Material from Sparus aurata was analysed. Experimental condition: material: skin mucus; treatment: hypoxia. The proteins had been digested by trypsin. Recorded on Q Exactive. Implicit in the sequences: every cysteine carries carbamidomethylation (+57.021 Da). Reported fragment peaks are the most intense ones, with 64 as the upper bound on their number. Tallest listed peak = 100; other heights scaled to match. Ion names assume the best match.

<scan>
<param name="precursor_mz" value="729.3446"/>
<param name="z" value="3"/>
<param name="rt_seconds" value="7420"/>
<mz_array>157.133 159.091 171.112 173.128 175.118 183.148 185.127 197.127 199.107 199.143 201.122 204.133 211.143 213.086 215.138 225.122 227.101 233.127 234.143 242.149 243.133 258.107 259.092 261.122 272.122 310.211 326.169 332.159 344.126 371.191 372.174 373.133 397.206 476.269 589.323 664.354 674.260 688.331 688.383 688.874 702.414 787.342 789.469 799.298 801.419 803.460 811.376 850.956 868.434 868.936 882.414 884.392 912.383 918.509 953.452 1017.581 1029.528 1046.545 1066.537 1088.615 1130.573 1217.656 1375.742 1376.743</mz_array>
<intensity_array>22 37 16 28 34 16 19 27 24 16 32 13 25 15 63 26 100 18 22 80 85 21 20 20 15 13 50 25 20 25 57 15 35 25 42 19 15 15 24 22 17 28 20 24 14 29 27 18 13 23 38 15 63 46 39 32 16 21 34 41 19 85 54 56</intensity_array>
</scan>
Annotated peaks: y1 +R 175.118, y5 589.323, y6 +L 702.414, y7 +T 803.460, y10 +DGA 1046.545, b7 799.298, b8 +L 912.383, y10-17 1029.528, a8 884.392
Peptide: DCLDHSALPMDGATLTEALR - 0.90
Chemical formula: C90H148N26O33S2; Calculated mass: 2185.0144 Da; Matched intensity: 13%; Bonds covered: 7 of 19; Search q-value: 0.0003; Source protein: Clustered mitochondria protein homolog (CLUH, A0A671XM97); Protein's organism: Sparus aurata; Observed mass: 2185.012 Da; Stretches of unproven order: D1-A7, P9-M10, D11-A13, T16-L19